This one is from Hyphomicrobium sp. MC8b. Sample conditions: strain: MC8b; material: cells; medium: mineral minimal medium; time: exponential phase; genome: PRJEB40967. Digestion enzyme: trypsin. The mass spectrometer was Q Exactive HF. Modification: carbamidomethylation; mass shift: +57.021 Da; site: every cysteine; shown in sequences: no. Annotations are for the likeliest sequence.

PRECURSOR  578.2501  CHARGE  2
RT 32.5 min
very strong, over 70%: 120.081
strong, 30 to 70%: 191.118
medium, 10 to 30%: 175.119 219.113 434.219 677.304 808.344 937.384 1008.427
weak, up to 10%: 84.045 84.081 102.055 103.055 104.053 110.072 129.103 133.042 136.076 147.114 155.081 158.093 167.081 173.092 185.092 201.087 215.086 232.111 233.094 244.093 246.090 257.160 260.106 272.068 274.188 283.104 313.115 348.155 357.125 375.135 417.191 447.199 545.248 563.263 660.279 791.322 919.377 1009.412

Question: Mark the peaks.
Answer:
mz,ion
175.119,y1
274.188,y2
434.219,y3
563.263,y4
677.304,y5
808.344,y6
937.384,y7
1008.427,y8
219.113,b2
348.155,b3
158.093,y1-NH3
257.160,y2-NH3
417.191,y3-NH3
545.248,y4-H2O
660.279,y5-NH3
791.322,y6-NH3
919.377,y7-H2O
191.118,a2
173.092,int. AE-CO
201.087,int. AE
232.111,int. CV-CO
244.093,int. NE
246.090,int. MN
260.106,int. CV
357.125,int. EMN-H2O
375.135,int. EMN
84.045,E-H2O immonium
102.055,E immonium
104.053,M immonium
120.081,F immonium
133.042,C(cam) immonium

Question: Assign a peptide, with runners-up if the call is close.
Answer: FAEMNECVR (0.99)

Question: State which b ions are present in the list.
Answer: b2 and b3.

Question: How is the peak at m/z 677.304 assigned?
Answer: The peak at m/z 677.304 comes from y5, that is, the last 5 residues (NECVR), charge 1+.

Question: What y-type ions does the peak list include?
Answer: y1, y2, y3, y4, y5, y6, y7 and y8.

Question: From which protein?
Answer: Valine--tRNA ligase (valS, N0BBP4, Hyphomicrobium denitrificans), residues 683 to 691.